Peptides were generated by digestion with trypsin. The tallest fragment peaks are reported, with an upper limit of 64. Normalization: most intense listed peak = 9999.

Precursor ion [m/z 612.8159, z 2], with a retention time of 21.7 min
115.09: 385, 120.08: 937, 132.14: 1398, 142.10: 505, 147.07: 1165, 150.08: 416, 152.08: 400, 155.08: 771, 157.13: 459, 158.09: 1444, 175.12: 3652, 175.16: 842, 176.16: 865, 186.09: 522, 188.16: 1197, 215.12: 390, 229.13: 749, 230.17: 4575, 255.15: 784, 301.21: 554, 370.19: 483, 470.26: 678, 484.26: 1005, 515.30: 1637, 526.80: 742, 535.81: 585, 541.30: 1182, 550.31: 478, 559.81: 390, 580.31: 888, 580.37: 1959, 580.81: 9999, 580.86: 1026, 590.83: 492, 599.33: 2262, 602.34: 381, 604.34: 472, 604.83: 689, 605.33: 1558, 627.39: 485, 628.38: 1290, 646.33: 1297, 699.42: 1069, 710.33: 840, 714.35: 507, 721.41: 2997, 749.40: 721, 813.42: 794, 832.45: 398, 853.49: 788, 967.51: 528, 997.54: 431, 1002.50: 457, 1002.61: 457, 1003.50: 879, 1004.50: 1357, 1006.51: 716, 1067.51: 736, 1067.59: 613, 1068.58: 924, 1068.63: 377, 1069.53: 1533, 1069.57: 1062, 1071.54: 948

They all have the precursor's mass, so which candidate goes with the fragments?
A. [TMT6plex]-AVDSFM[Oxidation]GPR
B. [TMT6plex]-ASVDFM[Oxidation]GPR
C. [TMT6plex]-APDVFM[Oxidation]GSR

[TMT6plex]-AVDSFM[Oxidation]GPR, listed as A.

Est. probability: 0.98
Peak assignments:
p-CH4SO 2+ 580.81
cleaved tag 230.17
y1 175.12
a5 721.41
b3 515.30
y1-NH3 158.09
y6-CH4SO 646.33
imm F 120.08
y6 710.33
y2-NH3 255.15
b5 749.40
b1 301.21
b4 602.34